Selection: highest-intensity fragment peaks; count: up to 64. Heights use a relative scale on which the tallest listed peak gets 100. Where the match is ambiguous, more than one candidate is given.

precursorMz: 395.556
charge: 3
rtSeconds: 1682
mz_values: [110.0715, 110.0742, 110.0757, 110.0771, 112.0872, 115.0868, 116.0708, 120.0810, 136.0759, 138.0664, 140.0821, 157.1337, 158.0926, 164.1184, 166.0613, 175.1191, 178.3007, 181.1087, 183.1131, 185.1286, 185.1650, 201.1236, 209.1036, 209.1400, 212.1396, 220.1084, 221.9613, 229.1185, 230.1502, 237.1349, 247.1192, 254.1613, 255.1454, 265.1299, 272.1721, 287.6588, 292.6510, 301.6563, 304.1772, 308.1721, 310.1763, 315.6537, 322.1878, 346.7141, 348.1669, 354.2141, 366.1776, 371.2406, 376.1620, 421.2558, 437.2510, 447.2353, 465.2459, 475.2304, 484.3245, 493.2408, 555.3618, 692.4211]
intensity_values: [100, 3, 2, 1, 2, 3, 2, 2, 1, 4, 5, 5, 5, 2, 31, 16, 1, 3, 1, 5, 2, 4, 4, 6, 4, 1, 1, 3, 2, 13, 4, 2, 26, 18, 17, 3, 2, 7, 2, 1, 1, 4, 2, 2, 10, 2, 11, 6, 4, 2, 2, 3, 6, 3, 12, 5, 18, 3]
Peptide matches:
1) [Formyl]-HVEVHALVPR: 0.45
Marked peaks: 175.1191 = y_1 +R; 272.1721 = y_2 +P; 371.2406 = y_3 +V; 484.3245 = y_4 +L; 555.3618 = y_5 +A; 692.4211 = y_6 +H; 346.7141 = y_6^2; 166.0613 = b_1 +[Formyl]-H; 265.1299 = b_2 +V; 493.2408 = b_4 +EV; 315.6537 = b_5^2 +H; 158.0926 = y_1-NH3; 254.1613 = y_2-H2O; 255.1454 = y_2-NH3; 354.2141 = y_3-NH3; 376.1620 = b_3-H2O; 475.2304 = b_4-H2O; 138.0664 = a_1; 237.1349 = a_2; 366.1776 = a_3; 465.2459 = a_4; 157.1337 = internal AL-CO; 181.1087 = internal HA-CO; 185.1286 = internal AL; 201.1236 = internal VE-CO; 209.1036 = internal HA; 229.1185 = internal VE; 308.1721 = internal VHA; 322.1878 = internal HAL; 421.2558 = internal VHAL; 110.0715 = immonium H; 112.0872 = immonium R-NH3

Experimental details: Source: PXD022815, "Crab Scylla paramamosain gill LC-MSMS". Biological source: Scylla paramamosain. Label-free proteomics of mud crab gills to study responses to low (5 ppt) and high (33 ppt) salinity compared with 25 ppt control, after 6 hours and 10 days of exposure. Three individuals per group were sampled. Enzyme used for proteolysis: trypsin. Acquisition: HCD on Orbitrap Fusion Lumos.